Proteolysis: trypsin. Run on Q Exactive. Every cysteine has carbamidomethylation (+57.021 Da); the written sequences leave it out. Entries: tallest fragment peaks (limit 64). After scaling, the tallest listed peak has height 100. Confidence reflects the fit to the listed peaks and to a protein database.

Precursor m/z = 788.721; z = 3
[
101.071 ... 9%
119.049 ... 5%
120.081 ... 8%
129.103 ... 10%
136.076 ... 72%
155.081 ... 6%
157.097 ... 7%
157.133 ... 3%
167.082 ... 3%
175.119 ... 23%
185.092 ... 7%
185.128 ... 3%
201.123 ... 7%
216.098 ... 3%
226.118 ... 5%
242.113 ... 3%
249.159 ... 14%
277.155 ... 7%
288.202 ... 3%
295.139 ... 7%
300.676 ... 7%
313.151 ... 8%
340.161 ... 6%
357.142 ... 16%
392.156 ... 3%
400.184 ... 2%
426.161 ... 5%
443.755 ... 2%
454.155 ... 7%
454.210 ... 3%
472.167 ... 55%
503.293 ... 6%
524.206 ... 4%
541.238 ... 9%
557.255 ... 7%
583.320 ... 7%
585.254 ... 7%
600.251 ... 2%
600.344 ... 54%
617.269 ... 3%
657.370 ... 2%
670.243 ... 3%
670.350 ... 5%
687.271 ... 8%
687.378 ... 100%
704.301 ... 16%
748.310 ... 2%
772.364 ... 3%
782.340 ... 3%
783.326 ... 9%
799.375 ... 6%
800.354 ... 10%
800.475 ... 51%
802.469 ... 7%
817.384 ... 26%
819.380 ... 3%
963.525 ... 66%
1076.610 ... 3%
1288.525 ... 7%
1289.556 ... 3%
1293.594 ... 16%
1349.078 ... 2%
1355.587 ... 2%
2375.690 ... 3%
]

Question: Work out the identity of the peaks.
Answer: 101.071 is Q immonium; 136.076 is Y immonium; 155.081 is int PG; 157.097 is a2; 167.082 is b2-H2O; 175.119 is y1; 185.092 is b2; 201.123 is int IS; 216.098 is int SQ; 226.118 is int PQ; 242.113 is int PGS; 249.159 is int YL-CO; 277.155 is int YL; 288.202 is y2; 295.139 is b3-H2O; 300.676 is y5²⁺; 313.151 is b3; 340.161 is int PQN; 357.142 is int PGSD; 392.156 is int NNY; 400.184 is int SPSQ; 472.167 is int PGSDD; 503.293 is y4; 524.206 is b5-NH3; 541.238 is b5; 583.320 is y5-NH3; 585.254 is int PGSDDI; 600.344 is y5; 617.269 is int PQNNY; 670.350 is y6-NH3; 687.271 is b6-NH3; 687.378 is y6; 704.301 is b6; 799.375 is b7-H2O; 800.354 is b7-NH3; 817.384 is b7; 963.525 is y8; 1076.610 is y9

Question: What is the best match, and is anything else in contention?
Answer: SPQNNYLPGSDDIYISPSQIR
Est. probability: 0.99
Not ruled out: n/a

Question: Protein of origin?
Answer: Transcription termination factor Rho (rho, A0A0B7H1W5, Treponema phagedenis), residues 175 to 195.

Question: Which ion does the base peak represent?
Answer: The signal at m/z 687.378 corresponds to y6, namely the last 6 residues (SPSQIR), charge 1+.